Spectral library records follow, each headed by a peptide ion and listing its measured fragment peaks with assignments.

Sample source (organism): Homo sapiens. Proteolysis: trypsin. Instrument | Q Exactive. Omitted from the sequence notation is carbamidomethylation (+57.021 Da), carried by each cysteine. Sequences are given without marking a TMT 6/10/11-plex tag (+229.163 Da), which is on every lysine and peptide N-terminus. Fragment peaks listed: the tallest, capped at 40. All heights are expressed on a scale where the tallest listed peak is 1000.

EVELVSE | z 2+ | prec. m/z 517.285
peak_mz: 120.080 | y: 21 / peak_mz: 148.060 | y: 307 | id: y1 / peak_mz: 158.092 | y: 26 /
peak_mz: 170.045 | y: 24 / peak_mz: 171.076 | y: 19 / peak_mz: 173.128 | y: 20 /
peak_mz: 173.149 | y: 13 / peak_mz: 175.119 | y: 65 / peak_mz: 176.159 | y: 13 /
peak_mz: 187.107 | y: 20 | id: internal-VS / peak_mz: 188.070 | y: 26 / peak_mz: 189.087 | y: 38 /
peak_mz: 199.070 | y: 23 / peak_mz: 201.123 | y: 15 / peak_mz: 217.082 | y: 88 | id: y2-H2O /
peak_mz: 230.170 | y: 113 | id: whole tag / peak_mz: 235.092 | y: 218 | id: y2 / peak_mz: 331.217 | y: 74 | id: a1 /
peak_mz: 345.196 | y: 28 / peak_mz: 359.212 | y: 245 | id: b1 / peak_mz: 376.274 | y: 26 /
peak_mz: 392.272 | y: 33 / peak_mz: 416.233 | y: 35 / peak_mz: 430.285 | y: 73 | id: a2 /
peak_mz: 457.296 | y: 15 / peak_mz: 458.280 | y: 245 | id: b2 / peak_mz: 473.255 | y: 17 /
peak_mz: 489.286 | y: 20 / peak_mz: 499.271 | y: 16 / peak_mz: 519.252 | y: 17 /
peak_mz: 543.334 | y: 19 / peak_mz: 559.328 | y: 185 | id: a3 / peak_mz: 586.337 | y: 15 /
peak_mz: 587.323 | y: 1000 | id: b3 / peak_mz: 630.364 | y: 25 / peak_mz: 648.294 | y: 14 /
peak_mz: 654.402 | y: 13 / peak_mz: 672.411 | y: 114 | id: a4 / peak_mz: 700.406 | y: 333 | id: b4 /
peak_mz: 799.476 | y: 16 | id: b5
ID confidence: confident

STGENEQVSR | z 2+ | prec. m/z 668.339
peak_mz: 112.050 | y: 183 / peak_mz: 112.086 | y: 192 | id: R-NH3 immonium / peak_mz: 115.086 | y: 165 /
peak_mz: 136.061 | y: 653 / peak_mz: 158.092 | y: 275 | id: y1-NH3 / peak_mz: 167.055 | y: 137 /
peak_mz: 175.118 | y: 740 | id: y1 / peak_mz: 176.159 | y: 170 / peak_mz: 188.159 | y: 154 /
peak_mz: 225.042 | y: 241 / peak_mz: 230.170 | y: 1000 | id: whole tag / peak_mz: 239.094 | y: 141 /
peak_mz: 245.124 | y: 214 | id: y2-NH3 / peak_mz: 248.180 | y: 185 / peak_mz: 317.202 | y: 232 | id: b1 /
peak_mz: 330.059 | y: 147 / peak_mz: 359.028 | y: 515 / peak_mz: 431.216 | y: 437 /
peak_mz: 442.214 | y: 138 / peak_mz: 447.926 | y: 135 / peak_mz: 489.278 | y: 280 | id: y4 /
peak_mz: 549.633 | y: 145 / peak_mz: 556.359 | y: 144 / peak_mz: 576.319 | y: 196 | id: a4 /
peak_mz: 593.764 | y: 133 / peak_mz: 604.314 | y: 408 | id: b4 / peak_mz: 718.356 | y: 498 | id: b5 /
peak_mz: 732.361 | y: 274 | id: y6 / peak_mz: 748.419 | y: 141 / peak_mz: 756.775 | y: 140 /
peak_mz: 847.399 | y: 367 | id: b6 / peak_mz: 918.428 | y: 198 | id: y8 / peak_mz: 975.456 | y: 343 | id: b7 /
peak_mz: 1019.475 | y: 204 | id: y9 / peak_mz: 1106.500 | y: 261 / peak_mz: 1160.499 | y: 191 /
peak_mz: 1162.540 | y: 202 / peak_mz: 1177.542 | y: 818 / peak_mz: 1180.551 | y: 334 /
peak_mz: 1201.511 | y: 169
ID confidence: confident

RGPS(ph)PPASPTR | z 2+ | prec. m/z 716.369
peak_mz: 112.050 | y: 62 / peak_mz: 112.087 | y: 124 | id: R-NH3 immonium / peak_mz: 136.061 | y: 66 /
peak_mz: 175.119 | y: 286 | id: y1 / peak_mz: 199.107 | y: 50 | id: internal-PT / peak_mz: 230.170 | y: 211 | id: whole tag /
peak_mz: 259.140 | y: 58 | id: y2-NH3 / peak_mz: 313.186 | y: 52 / peak_mz: 344.248 | y: 250 /
peak_mz: 353.181 | y: 90 | id: internal-PPAS / peak_mz: 356.192 | y: 128 | id: y3-NH3 / peak_mz: 369.243 | y: 57 /
peak_mz: 373.219 | y: 81 | id: y3 / peak_mz: 386.271 | y: 193 | id: b1 / peak_mz: 443.291 | y: 57 | id: b2 /
peak_mz: 589.330 | y: 61 / peak_mz: 592.340 | y: 178 / peak_mz: 609.365 | y: 719 | id: b4-H3PO4 /
peak_mz: 610.350 | y: 59 / peak_mz: 628.343 | y: 68 | id: y6 / peak_mz: 645.370 | y: 66 /
peak_mz: 646.367 | y: 130 / peak_mz: 649.861 | y: 73 / peak_mz: 658.374 | y: 107 /
peak_mz: 658.865 | y: 532 / peak_mz: 665.360 | y: 54 / peak_mz: 667.379 | y: 1000 | id: p-H3PO4 2+ /
peak_mz: 667.872 | y: 299 / peak_mz: 676.383 | y: 685 / peak_mz: 707.381 | y: 100 | id: y7-H2O /
peak_mz: 708.364 | y: 129 | id: y7-NH3 / peak_mz: 725.392 | y: 796 | id: y7 / peak_mz: 891.465 | y: 74 | id: y9-H3PO4 /
peak_mz: 948.483 | y: 160 | id: y10-H3PO4 / peak_mz: 961.543 | y: 49 | id: b8-H3PO4 / peak_mz: 966.496 | y: 121 /
peak_mz: 1131.639 | y: 56 / peak_mz: 1162.603 | y: 59 / peak_mz: 1179.626 | y: 58 /
peak_mz: 1194.677 | y: 79
ID confidence: confident

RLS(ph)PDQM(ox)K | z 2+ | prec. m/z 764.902
peak_mz: 136.061 | y: 52 / peak_mz: 152.056 | y: 32 / peak_mz: 155.125 | y: 37 /
peak_mz: 173.149 | y: 41 / peak_mz: 230.169 | y: 409 | id: whole tag / peak_mz: 273.212 | y: 46 /
peak_mz: 344.249 | y: 131 / peak_mz: 369.244 | y: 32 / peak_mz: 376.276 | y: 83 | id: y1 /
peak_mz: 386.270 | y: 127 | id: b1 / peak_mz: 459.312 | y: 41 | id: y2-CH4SO / peak_mz: 547.292 | y: 41 /
peak_mz: 551.350 | y: 44 / peak_mz: 568.375 | y: 290 | id: b3-H3PO4 / peak_mz: 569.361 | y: 32 /
peak_mz: 587.370 | y: 146 | id: y3-CH4SO / peak_mz: 618.327 | y: 90 / peak_mz: 651.369 | y: 32 | id: y3 /
peak_mz: 669.917 | y: 62 / peak_mz: 674.907 | y: 43 / peak_mz: 675.399 | y: 214 /
peak_mz: 683.912 | y: 1000 / peak_mz: 684.405 | y: 109 / peak_mz: 692.917 | y: 401 /
peak_mz: 715.912 | y: 109 | id: p-H3PO4 2+ / peak_mz: 724.916 | y: 54 / peak_mz: 780.454 | y: 139 | id: b5-H3PO4 /
peak_mz: 798.463 | y: 94 / peak_mz: 799.447 | y: 162 | id: y5-CH4SO / peak_mz: 863.449 | y: 41 | id: y5 /
peak_mz: 880.518 | y: 41 / peak_mz: 981.557 | y: 43 / peak_mz: 1008.573 | y: 33 /
peak_mz: 1009.560 | y: 41 / peak_mz: 1194.683 | y: 46 / peak_mz: 1209.688 | y: 48 /
peak_mz: 1211.702 | y: 48 / peak_mz: 1212.697 | y: 128 / peak_mz: 1230.709 | y: 41 /
peak_mz: 1240.698 | y: 57
ID confidence: confident